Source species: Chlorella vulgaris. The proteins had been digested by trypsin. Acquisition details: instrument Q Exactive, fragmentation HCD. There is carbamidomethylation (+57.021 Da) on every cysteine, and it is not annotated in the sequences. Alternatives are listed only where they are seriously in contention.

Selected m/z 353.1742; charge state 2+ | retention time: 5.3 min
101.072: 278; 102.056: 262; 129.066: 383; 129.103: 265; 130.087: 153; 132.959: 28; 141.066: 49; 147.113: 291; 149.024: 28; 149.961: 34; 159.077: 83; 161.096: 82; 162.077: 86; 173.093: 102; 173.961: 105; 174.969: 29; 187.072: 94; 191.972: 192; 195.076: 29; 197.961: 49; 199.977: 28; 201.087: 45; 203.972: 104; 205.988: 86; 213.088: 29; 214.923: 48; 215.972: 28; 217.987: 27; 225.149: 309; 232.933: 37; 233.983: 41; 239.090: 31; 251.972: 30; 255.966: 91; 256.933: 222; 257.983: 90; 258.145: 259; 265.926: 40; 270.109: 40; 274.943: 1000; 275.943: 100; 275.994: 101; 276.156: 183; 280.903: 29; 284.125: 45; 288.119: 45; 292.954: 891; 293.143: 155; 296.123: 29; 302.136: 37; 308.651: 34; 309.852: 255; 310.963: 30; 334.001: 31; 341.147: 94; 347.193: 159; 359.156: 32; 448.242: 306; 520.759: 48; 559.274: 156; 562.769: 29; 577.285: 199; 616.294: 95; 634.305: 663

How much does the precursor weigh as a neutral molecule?
Taking the proton mass 1.00728 off the m/z and then multiplying by 2 gives 704.334 Da.

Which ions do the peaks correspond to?
- y1+, 147.11
- y2+, 276.16
- y3+, 347.19
- y4+, 448.24
- y5+, 577.29
- y6+, 634.31
- b2+, 129.07
- b4+, 359.16
- y1-H2O+, 129.10
- y1-NH3+, 130.09
- y2-H2O+, 258.15
- y5-H2O+, 559.27
- y6-H2O+, 616.29
- y6-H2O++, 308.65
- b4-H2O+, 341.15
- a2+, 101.07
- internal GET-H2O, 270.11
- internal ETA-H2O, 284.13
- internal GET, 288.12
- internal ETA, 302.14
- immonium E, 102.06

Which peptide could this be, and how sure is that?
AGETAEK (99%)

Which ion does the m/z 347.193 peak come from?
m/z 347.193 is assigned as y3+, that is, the last 3 residues (AEK), charge 1+.

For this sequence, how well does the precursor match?
Theoretical m/z = 353.1743, thus error = -0.3 ppm.